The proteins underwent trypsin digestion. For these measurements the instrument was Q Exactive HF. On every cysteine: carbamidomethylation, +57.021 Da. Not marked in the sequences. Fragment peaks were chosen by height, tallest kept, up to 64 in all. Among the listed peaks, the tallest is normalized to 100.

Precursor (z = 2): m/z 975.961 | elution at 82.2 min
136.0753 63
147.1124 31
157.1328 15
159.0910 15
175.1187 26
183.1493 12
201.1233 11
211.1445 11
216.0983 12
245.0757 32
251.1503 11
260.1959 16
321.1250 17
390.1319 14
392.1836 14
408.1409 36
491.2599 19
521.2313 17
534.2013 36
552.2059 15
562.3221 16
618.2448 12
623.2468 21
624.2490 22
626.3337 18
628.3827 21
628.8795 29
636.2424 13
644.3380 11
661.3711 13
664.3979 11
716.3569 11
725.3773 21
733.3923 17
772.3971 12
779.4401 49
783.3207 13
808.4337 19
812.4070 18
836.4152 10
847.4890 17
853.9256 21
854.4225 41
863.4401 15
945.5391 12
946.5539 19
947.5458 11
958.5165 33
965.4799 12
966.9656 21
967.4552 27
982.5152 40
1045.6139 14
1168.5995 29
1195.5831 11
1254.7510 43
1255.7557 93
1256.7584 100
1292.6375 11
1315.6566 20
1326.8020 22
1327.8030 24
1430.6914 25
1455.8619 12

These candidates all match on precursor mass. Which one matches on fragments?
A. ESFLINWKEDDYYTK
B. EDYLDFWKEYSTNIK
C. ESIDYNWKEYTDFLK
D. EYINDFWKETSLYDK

Final answer: B, EDYLDFWKEYSTNIK.

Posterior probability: 99%
Assignments: 147.1124 y1 | 260.1959 y2 | 562.3221 y5 | 725.3773 y6 | 854.4225 y7 | 982.5152 y8 | 1168.5995 y9 | 1315.6566 y10 | 1430.6914 y11 | 772.3971 y12^2 | 853.9256 y13^2 | 245.0757 b2 | 408.1409 b3 | 521.2313 b4 | 636.2424 b5 | 783.3207 b6 | 836.4152 y7-H2O | 965.4799 y8-NH3 | 390.1319 b3-H2O | 618.2448 b5-H2O | 966.9656 precursor-H2O^2 | 967.4552 precursor-NH3^2 | 392.1836 internal-DYL | 136.0753 imm. Y | 159.0910 imm. W